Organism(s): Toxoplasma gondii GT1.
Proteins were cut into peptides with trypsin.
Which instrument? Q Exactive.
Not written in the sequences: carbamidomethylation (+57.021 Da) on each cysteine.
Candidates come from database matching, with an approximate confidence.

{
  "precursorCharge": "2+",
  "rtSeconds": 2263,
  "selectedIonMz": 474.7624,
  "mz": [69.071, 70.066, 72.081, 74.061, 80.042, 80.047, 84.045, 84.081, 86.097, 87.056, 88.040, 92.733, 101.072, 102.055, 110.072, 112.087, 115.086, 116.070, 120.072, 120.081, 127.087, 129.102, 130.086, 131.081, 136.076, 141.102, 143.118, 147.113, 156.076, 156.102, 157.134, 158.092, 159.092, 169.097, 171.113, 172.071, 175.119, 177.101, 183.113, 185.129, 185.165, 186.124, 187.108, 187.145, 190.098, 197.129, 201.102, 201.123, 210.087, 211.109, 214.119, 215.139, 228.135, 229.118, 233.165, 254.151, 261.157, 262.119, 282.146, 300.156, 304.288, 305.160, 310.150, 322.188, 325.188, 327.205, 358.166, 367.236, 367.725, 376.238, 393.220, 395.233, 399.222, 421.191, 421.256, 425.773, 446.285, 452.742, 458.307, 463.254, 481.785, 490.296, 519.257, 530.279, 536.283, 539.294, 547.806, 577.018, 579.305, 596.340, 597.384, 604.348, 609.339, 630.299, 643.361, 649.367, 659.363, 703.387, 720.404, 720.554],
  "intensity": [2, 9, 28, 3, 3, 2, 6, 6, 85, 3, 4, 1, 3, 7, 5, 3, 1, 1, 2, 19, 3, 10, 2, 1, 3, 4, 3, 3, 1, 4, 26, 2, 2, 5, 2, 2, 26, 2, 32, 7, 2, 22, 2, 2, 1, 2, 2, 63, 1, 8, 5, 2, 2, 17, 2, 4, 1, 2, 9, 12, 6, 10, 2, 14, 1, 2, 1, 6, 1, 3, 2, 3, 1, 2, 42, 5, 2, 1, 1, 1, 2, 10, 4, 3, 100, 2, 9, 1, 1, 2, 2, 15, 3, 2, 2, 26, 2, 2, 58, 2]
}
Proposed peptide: EVAIDVFR
Assignment confidence: very strong, 99%
Other candidates: none
Calculated monoisotopic mass: 947.5076 Da; Precursor mass error: +2.8 ppm; Share of listed intensity explained: 69%; Backbone bonds with an ion: 6 of 7; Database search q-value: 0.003; Observed mass: 947.510 Da; Residues the ladder does not order: E1-V2
Assigned peaks: 175.119 is y1 | 322.188 is y2 | 421.256 is y3 | 536.283 is y4 | 649.367 is y5 | 325.188 is y5^2 | 720.404 is y6 | 229.118 is b2 | 300.156 is b3 | 158.092 is y1-NH3 | 305.160 is y2-NH3 | 519.257 is y4-NH3 | 211.109 is b2-H2O | 282.146 is b3-H2O | 395.233 is b4-H2O | 102.055 is a1 | 201.123 is a2 | 143.118 is internal VA-CO | 157.134 is internal AI-CO | 171.113 is internal VA | 185.129 is internal AI | 399.222 is internal VAID | 72.081 is Imm-V | 84.045 is Imm-E-H2O | 86.097 is Imm-L/I | 88.040 is Imm-D | 112.087 is Imm-R-NH3 | 120.081 is Imm-F